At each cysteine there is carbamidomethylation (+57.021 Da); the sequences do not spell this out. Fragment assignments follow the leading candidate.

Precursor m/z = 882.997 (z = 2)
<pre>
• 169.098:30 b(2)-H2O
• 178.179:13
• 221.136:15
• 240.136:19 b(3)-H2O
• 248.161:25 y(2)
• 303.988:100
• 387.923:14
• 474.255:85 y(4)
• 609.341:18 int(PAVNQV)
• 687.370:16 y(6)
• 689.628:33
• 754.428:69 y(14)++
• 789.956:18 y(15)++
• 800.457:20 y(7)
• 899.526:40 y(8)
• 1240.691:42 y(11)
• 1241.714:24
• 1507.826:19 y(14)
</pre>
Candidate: VSAPAVNQVVLNVPETK
Confidence: 0.99
Mods: none
Elemental formula: C78H133N21O25
Calculated monoisotopic mass: 1763.9781 Da
Matched intensity: 67%
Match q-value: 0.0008
From protein: Mitochondrial-processing peptidase subunit beta (pmpcb, Q5EB15)
Residues: 29-45
Precursor neutral mass: 1763.979 Da
Residues whose order the peaks leave open: V1-S2, P4-V6, N7-V9, N12-V13, P14-E15, T16-K17

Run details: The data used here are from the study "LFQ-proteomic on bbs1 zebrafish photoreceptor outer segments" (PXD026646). Sample species: Danio rerio. Study of the role of Bbs1/BBSome in zebrafish photoreceptor outer segment protein composition. Outer segments were mechanically isolated and sucrose-gradient enriched from adult (5 month) zygotic bbs1 mutants and wild-type sibling controls (4 pooled samples each) and analysed by label-free quantitative proteomics. Conditions of this sample: material: photoreceptor outer segments (retina); genotype: wild type sibling; time: adult, 5 months; extract: sucrose gradient enriched outer segments. Proteolysis was carried out with trypsin. How were the spectra acquired? On Q Exactive HF, using HCD.